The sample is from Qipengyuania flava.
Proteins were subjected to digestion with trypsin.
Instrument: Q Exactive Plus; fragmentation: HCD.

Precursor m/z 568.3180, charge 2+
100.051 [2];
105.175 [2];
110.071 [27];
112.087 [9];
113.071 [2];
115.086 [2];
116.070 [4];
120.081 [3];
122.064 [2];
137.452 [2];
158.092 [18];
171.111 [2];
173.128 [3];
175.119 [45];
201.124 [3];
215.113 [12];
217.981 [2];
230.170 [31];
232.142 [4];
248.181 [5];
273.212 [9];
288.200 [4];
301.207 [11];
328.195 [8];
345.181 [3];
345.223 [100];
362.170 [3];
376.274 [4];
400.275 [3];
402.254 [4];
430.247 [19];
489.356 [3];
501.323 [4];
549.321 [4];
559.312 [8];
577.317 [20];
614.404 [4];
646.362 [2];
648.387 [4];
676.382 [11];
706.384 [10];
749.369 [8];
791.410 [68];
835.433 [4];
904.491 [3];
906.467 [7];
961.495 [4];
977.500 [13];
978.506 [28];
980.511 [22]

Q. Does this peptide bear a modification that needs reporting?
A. Yes. To be listed: a TMT 6/10/11-plex tag on the N-terminus.

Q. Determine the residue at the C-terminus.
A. R (arginine).

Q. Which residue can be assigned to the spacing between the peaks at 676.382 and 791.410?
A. That is a gap of 115.028, so it matches aspartate (D) (residue mass 115.027).

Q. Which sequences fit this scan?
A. [+229.1629]-AEFVDLGR 99%

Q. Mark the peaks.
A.
m/z 175.12: y1
m/z 232.14: y2
m/z 345.22: y3
m/z 559.31: y5
m/z 706.38: y6
m/z 835.43: y7
m/z 301.21: b1
m/z 430.25: b2
m/z 577.32: b3
m/z 676.38: b4
m/z 791.41: b5
m/z 904.49: b6
m/z 158.09: y1-17
m/z 215.11: y2-17
m/z 328.20: y3-17
m/z 345.18: y6-17^2
m/z 273.21: a1
m/z 402.25: a2
m/z 549.32: a3
m/z 648.39: a4
m/z 171.11: int LG
m/z 362.17: int FVD
m/z 112.09: Imm-R-17
m/z 120.08: Imm-F
m/z 230.17: tag ion

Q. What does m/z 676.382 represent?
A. Ion: b4. m/z: 676.382. Corresponds to the first 4 residues (AEFV), charge 1+.

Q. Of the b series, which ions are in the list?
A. b1, b2, b3, b4, b5 and b6.

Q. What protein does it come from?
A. N-acetyltransferase (D0Y83_15450, A0A5P6NEW0), residues 18 to 25.

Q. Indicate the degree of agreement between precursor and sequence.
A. The expected m/z is 568.3191, making the error -1.9 ppm.